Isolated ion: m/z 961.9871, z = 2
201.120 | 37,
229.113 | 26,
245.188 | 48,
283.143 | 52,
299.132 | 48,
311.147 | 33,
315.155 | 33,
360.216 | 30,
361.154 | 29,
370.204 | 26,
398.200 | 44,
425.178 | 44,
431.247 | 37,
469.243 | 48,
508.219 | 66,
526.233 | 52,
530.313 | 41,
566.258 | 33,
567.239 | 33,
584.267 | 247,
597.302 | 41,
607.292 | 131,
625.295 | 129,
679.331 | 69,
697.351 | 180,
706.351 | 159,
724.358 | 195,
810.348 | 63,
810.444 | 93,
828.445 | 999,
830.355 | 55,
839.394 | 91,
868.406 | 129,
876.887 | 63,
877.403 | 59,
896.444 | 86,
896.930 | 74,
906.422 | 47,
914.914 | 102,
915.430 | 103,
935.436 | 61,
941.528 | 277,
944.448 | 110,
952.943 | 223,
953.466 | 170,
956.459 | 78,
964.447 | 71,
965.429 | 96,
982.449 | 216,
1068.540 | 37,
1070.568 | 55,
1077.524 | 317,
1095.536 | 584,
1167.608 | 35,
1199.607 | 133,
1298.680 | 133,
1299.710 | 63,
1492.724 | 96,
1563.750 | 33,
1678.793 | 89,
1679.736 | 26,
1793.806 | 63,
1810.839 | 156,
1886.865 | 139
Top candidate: FYNTVVEELPSNVADLL (confidence 0.99)
Modifications: none
Elemental formula: C88H135N19O29
Matched intensity: 67%
Precursor neutral mass: 1921.960 Da
Ions assigned:
201.120 | 37 [none],
229.113 | 26 [none],
245.188 | 48 [y2],
283.143 | 52 [a2],
299.132 | 48 [internal PSN],
311.147 | 33 [none],
315.155 | 33 [none],
360.216 | 30 [y3],
361.154 | 29 [none],
370.204 | 26 [none],
398.200 | 44 [internal PSNV],
425.178 | 44 [b3],
431.247 | 37 [y4],
469.243 | 48 [internal PSNVA],
508.219 | 66 [b4-H2O],
526.233 | 52 [b4],
530.313 | 41 [y5],
566.258 | 33 [none],
567.239 | 33 [none],
584.267 | 247 [internal PSNVAD],
597.302 | 41 [a5],
607.292 | 131 [b5-H2O],
625.295 | 129 [b5],
679.331 | 69 [none],
697.351 | 180 [none],
706.351 | 159 [b6-H2O],
724.358 | 195 [b6],
810.348 | 63 [none],
810.444 | 93 [y8-H2O],
828.445 | 999 [y8],
830.355 | 55 [none],
839.394 | 91 [none],
868.406 | 129 [none],
876.887 | 63 [none],
877.403 | 59 [none],
896.444 | 86 [none],
896.930 | 74 [none],
906.422 | 47 [none],
914.914 | 102 [none],
915.430 | 103 [none],
935.436 | 61 [none],
941.528 | 277 [y9],
944.448 | 110 [none],
952.943 | 223 [none],
953.466 | 170 [parent-NH3 2+],
956.459 | 78 [none],
964.447 | 71 [b8-H2O],
965.429 | 96 [b8-NH3],
982.449 | 216 [b8],
1068.540 | 37 [none],
1070.568 | 55 [y10],
1077.524 | 317 [b9-H2O],
1095.536 | 584 [b9],
1167.608 | 35 [none],
1199.607 | 133 [y11],
1298.680 | 133 [y12],
1299.710 | 63 [none],
1492.724 | 96 [b13],
1563.750 | 33 [b14],
1678.793 | 89 [b15],
1679.736 | 26 [none],
1793.806 | 63 [none],
1810.839 | 156 [none],
1886.865 | 139 [none]

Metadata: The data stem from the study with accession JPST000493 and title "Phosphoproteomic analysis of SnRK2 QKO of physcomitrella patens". Sample conditions: organism: Physcomitrella patens. The protease used was trypsin. Note that the instrument was TripleTOF 5600.